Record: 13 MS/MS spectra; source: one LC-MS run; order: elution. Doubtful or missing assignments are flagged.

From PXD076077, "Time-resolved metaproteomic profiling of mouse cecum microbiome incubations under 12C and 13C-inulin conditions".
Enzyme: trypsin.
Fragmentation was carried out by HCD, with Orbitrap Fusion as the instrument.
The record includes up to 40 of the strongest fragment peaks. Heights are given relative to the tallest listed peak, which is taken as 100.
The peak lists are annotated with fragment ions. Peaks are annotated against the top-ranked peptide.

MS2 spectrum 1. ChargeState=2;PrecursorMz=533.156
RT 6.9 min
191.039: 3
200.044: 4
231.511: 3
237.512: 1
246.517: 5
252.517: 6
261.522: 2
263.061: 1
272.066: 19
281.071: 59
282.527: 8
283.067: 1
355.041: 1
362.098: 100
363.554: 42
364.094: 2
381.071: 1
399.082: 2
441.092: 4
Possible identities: no reliable match

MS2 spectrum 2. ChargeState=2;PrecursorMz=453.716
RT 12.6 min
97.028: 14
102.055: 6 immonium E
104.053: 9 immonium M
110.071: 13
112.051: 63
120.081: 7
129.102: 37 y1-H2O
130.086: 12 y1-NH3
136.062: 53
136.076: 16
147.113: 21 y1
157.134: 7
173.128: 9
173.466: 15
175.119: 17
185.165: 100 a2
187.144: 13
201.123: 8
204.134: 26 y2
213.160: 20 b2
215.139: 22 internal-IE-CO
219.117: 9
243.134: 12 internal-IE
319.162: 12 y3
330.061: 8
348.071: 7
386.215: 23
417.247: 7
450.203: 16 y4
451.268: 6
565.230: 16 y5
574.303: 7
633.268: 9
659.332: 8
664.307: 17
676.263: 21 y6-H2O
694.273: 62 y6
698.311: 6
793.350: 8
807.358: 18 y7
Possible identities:
1. VIEDMDGK [almost certain]

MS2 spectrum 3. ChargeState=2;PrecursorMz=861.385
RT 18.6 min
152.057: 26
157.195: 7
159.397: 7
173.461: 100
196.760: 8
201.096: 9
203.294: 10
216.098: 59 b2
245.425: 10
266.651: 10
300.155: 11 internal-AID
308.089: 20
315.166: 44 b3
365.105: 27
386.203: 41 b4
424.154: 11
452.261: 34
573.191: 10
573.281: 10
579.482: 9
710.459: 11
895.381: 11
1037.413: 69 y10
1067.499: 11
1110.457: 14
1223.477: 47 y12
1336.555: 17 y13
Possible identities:
1. TNVAIDAPC[Carbamidomethyl]SGNASC[Carbamidomethyl]GK [highly likely]

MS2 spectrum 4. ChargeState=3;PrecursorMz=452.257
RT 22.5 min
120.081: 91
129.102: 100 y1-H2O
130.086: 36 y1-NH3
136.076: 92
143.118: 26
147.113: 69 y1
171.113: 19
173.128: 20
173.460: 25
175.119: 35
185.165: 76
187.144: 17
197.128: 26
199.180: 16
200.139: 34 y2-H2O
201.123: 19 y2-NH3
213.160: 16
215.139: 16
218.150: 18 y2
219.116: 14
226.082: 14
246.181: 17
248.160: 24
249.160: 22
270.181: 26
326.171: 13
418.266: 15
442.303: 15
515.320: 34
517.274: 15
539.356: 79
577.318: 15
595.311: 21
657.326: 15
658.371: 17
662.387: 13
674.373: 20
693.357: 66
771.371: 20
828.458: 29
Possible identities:
1. KLPVEQEEALAK [about even]

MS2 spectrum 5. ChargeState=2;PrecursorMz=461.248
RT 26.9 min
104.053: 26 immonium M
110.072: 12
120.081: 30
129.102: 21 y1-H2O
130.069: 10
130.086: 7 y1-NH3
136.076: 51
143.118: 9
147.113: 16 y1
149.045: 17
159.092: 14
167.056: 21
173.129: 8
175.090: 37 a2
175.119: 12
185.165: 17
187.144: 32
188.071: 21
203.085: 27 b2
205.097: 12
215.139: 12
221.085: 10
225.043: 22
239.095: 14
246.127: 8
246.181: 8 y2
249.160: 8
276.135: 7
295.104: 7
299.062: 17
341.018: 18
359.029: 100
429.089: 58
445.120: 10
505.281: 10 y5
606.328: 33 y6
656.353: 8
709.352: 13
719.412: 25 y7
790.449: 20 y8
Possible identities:
1. MAITAGMVK [almost certain]

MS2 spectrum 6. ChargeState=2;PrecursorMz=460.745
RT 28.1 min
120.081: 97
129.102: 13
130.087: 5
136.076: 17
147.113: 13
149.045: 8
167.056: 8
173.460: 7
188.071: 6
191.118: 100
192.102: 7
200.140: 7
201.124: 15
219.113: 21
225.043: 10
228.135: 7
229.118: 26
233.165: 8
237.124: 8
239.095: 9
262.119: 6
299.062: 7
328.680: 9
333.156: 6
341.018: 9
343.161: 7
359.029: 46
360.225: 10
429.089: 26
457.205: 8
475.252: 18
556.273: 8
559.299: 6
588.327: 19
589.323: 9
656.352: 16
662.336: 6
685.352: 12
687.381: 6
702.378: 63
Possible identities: unidentified

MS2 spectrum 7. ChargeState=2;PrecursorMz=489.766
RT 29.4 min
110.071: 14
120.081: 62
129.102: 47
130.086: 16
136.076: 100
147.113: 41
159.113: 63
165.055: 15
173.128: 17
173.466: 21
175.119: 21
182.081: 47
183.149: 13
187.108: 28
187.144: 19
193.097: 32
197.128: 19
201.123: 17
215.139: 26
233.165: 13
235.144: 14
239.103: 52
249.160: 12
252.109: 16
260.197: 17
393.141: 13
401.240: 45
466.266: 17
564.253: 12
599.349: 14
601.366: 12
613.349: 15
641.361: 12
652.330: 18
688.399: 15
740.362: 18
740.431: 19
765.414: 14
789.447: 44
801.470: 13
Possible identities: unassigned

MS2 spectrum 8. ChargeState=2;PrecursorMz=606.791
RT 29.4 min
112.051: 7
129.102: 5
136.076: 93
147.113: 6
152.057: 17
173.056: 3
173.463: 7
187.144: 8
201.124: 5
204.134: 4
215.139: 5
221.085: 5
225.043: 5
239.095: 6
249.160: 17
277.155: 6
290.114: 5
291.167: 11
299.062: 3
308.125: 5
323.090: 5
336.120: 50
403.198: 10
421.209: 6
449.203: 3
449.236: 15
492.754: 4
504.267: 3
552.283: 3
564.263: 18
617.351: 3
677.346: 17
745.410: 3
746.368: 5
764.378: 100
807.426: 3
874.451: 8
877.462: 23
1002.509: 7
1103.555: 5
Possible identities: unassigned

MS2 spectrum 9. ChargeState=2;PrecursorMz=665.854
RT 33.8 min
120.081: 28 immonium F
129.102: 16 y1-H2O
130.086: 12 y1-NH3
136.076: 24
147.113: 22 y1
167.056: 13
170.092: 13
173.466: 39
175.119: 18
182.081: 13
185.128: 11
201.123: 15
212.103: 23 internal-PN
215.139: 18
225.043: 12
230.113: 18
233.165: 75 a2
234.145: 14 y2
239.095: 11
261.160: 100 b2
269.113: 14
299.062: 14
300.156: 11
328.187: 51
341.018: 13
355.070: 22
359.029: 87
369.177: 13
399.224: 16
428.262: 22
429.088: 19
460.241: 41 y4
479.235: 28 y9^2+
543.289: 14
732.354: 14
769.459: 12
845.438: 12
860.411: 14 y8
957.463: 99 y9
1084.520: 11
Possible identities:
1. FLIPNASQPESK [highly likely]

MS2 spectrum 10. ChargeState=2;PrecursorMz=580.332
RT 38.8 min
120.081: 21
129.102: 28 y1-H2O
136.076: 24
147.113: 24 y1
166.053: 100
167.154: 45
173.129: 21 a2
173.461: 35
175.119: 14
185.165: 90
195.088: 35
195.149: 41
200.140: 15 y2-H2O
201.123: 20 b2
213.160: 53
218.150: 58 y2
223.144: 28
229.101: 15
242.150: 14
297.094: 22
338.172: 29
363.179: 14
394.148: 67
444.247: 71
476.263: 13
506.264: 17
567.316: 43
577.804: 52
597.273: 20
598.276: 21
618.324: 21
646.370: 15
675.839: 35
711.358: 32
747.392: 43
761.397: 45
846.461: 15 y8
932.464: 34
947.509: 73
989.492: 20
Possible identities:
1. SIIESVIAEAK [more likely than not]

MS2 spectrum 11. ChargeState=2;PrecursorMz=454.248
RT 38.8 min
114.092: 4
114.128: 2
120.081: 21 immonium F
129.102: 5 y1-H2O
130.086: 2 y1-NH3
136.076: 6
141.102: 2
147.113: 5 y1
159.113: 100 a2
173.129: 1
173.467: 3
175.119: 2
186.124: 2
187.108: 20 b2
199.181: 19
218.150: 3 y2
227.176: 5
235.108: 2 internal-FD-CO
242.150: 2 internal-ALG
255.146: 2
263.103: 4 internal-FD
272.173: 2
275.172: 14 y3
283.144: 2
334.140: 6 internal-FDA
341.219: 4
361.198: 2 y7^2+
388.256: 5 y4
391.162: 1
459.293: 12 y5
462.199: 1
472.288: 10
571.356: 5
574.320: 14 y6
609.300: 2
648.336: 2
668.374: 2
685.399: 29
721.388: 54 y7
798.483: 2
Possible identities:
1. SVFDALGAK [almost certain]

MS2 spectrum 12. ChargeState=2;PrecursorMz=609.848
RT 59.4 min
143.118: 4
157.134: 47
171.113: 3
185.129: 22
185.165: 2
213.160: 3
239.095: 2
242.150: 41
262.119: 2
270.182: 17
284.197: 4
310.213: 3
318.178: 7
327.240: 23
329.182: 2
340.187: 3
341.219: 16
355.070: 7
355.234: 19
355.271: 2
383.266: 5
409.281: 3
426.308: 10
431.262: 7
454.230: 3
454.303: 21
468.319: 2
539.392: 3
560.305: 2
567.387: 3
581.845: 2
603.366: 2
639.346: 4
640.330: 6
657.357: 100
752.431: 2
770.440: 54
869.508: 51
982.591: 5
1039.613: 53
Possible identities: no reliable match

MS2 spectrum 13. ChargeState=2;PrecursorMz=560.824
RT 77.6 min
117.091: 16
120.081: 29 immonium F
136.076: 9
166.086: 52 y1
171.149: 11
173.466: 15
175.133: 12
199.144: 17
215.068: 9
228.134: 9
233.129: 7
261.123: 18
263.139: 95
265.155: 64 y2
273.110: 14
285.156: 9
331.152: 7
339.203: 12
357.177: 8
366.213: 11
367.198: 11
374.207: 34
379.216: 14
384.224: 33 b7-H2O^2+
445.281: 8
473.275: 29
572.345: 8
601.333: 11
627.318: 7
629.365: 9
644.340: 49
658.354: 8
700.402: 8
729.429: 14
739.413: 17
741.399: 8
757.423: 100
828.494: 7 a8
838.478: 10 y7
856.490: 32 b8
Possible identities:
1. KGPFLIEAVF [about even]